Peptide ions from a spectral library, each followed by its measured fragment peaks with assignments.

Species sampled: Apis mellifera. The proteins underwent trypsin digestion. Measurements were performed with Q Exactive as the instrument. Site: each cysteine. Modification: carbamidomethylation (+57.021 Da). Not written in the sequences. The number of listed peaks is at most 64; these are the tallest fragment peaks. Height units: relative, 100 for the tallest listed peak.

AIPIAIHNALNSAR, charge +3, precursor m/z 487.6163
1276.693 / 4
1179.654 / 11 y11
1066.567 / 36 y10
1049.543 / 2 y10-NH3
995.527 / 17 y9
882.454 / 100 y8
865.422 / 12 y8-NH3
861.473 / 8
860.488 / 14
749.422 / 2
747.403 / 30
745.394 / 67 y7
729.385 / 9
728.368 / 6 y7-NH3
696.435 / 2
646.367 / 16 PIAIHN internal
641.321 / 2
633.322 / 2
631.351 / 29 y6
618.358 / 7
560.314 / 23 y5
545.304 / 2
532.325 / 13 PIAIH internal
525.281 / 4 y10-NH3++
517.314 / 2
512.249 / 4
507.267 / 5
447.230 / 22 y4
436.229 / 5 AIHN internal
433.718 / 2
417.176 / 5
399.165 / 6
395.265 / 4 b4
367.269 / 3 a4
365.192 / 2 IHN internal
359.205 / 5
333.188 / 5 y3
331.233 / 5
322.185 / 8 AIH internal
317.175 / 7
304.177 / 3
288.133 / 3
282.180 / 30 b3
252.668 / 4
252.108 / 6 HN internal
251.150 / 4 IH internal
243.133 / 3
227.175 / 5
218.150 / 6
215.138 / 2
211.144 / 20 IP internal
201.226 / 10
199.180 / 22
185.128 / 10 b2
183.149 / 40 IP-CO internal
175.119 / 13 y1
158.092 / 5 y1-NH3
157.133 / 44 a2
147.113 / 6
136.075 / 8
130.086 / 4
129.102 / 14
120.081 / 7
110.072 / 25 imm H
Estimated confidence: 99%

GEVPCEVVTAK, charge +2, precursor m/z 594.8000
958.487 / 18
947.445 / 2
903.458 / 100 y8
885.421 / 5
856.478 / 2
848.392 / 2
845.411 / 21
825.399 / 4
807.396 / 5
806.405 / 25 y7
774.372 / 15
769.383 / 2
761.354 / 5
757.351 / 5
743.402 / 5
737.345 / 3
699.341 / 18
668.306 / 4
648.277 / 9
646.377 / 10 y6
630.319 / 10
598.289 / 6
589.295 / 4
585.270 / 12 PCEVV internal
561.244 / 2
557.273 / 4
544.270 / 4
527.259 / 10
517.333 / 6 y5
486.200 / 23 EVPC internal
473.234 / 12
428.315 / 6
418.268 / 8 y4
389.146 / 4 CEV internal
387.132 / 16 PCE internal
356.069 / 7
355.069 / 4
331.126 / 5
319.198 / 7 y3
285.008 / 5
258.089 / 10
257.126 / 2
246.156 / 11
240.097 / 5
237.155 / 8
230.115 / 15
218.150 / 4 y2
204.134 / 4
202.082 / 4
200.100 / 3
200.077 / 14
195.076 / 4
187.071 / 29 b2
177.102 / 4
175.119 / 9
159.077 / 16 a2
147.113 / 12 y1
141.066 / 7
136.076 / 3
130.087 / 7 y1-NH3
129.102 / 21 y1-H2O
120.081 / 8
115.087 / 4
110.072 / 3
Estimated confidence: 99%